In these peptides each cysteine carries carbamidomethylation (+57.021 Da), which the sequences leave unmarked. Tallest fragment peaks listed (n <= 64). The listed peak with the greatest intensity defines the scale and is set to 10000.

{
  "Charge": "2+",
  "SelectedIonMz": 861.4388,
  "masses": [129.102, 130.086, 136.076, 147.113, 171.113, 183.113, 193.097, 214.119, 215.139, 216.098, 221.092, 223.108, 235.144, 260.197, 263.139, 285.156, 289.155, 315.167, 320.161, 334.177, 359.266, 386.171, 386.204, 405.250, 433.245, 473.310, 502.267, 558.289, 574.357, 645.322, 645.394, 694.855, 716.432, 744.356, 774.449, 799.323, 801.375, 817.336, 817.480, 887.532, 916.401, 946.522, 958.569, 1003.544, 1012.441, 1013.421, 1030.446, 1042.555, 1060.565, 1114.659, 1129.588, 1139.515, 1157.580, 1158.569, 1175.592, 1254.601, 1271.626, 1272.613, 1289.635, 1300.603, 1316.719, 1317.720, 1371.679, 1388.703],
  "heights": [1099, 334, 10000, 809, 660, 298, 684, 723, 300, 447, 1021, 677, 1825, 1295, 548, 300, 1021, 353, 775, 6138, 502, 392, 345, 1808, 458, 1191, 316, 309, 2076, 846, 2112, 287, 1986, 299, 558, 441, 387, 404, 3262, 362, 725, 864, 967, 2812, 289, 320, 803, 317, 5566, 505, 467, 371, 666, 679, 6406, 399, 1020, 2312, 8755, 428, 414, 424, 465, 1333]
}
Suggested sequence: [Acetyl]-GYVNWGGETAATNVLK
Confidence in the match: 0.90
Modified residues: acetylation on the N-terminus
Monoisotopic mass: 1720.8420 Da
Precursor error: +12.2 ppm
Explained intensity: 53%
Residues the ladder does not order: G1-W5
Fragment ions: 147.113: y1, 260.197: y2, 359.266: y3, 473.310: y4, 574.357: y5, 645.394: y6, 716.432: y7, 817.480: y8, 946.522: y9, 1003.544: y10, 1060.565: y11, 129.102: y1-H2O, 130.086: y1-NH3, 1042.555: y11-H2O, 334.177: a3, 214.119: int(VN), 216.098: int(TN), 235.144: int(YV-CO), 263.139: int(YV), 315.167: int(TNV), 386.204: int(ATNV), 136.076: imm Y

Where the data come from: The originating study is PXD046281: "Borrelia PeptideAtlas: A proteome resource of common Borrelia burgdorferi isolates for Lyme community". The biological source of the sample is Borreliella burgdorferi.